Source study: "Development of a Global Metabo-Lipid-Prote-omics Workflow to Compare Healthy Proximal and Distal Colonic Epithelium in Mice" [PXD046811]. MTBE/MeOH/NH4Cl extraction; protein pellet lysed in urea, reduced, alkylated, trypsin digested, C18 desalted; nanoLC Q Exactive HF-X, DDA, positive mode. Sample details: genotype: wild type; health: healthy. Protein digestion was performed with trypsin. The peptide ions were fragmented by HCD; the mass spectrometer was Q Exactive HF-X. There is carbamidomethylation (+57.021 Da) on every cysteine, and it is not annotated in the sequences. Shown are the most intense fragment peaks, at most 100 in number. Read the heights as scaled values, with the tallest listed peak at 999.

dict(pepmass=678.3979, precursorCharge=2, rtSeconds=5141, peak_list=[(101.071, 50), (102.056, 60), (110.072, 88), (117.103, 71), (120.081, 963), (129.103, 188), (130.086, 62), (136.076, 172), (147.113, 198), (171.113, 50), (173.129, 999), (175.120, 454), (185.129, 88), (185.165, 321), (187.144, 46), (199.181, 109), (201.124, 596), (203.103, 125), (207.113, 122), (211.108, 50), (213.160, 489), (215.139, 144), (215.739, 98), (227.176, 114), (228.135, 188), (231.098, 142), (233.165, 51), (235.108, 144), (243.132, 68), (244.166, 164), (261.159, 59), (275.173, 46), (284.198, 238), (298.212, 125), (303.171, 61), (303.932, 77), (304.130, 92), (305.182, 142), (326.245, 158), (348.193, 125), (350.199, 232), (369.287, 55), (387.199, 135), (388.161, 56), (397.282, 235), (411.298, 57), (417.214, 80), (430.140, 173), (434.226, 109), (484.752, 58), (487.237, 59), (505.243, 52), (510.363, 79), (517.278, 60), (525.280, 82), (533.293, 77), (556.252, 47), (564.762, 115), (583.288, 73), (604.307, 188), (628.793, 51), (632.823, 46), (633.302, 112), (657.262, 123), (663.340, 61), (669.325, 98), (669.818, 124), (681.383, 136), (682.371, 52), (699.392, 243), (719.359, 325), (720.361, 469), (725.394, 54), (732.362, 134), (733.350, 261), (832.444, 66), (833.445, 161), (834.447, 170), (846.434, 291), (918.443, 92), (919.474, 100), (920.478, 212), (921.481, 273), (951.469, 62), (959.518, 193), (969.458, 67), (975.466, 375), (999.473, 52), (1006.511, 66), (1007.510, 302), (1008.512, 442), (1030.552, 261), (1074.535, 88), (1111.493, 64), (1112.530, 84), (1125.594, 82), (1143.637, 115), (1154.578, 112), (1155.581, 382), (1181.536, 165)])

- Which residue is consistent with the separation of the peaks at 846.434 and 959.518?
  The step is 113.084; leucine or isoleucine (L/I) has residue mass 113.084 and matches it.

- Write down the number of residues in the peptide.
  It contains 12 residues.

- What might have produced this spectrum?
  VLIALLESNQQK
Probability correct: 0.99
Next best: nothing close

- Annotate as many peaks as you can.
  147.11 [y1 +K]; 275.17 [y2 +Q]; 517.28 [y4 +NQ]; 604.31 [y5 +S]; 733.35 [y6 +E]; 846.43 [y7 +L]; 959.52 [y8 +L]; 1030.55 [y9 +A]; 1143.64 [y10 +I]; 213.16 [b2 +VL]; 326.25 [b3 +I]; 397.28 [b4 +A]; 510.36 [b5 +L]; 129.10 [y1-H2O]; 130.09 [y1-NH3]; 185.17 [a2]; 369.29 [a4]; 101.07 [Q immonium]; 102.06 [E immonium]
Probable second peptide in the scan: SLFSSIGEVESAK/2 at m/z 677.35, with 201.12 [b2]; 305.18 [y3]; 348.19 [b3]; 434.23 [y4]; 533.29 [y5]; 719.36 [y7]; 832.44 [y8]; 919.47 [y9]; 920.48 [b9]; 1006.51 [y10]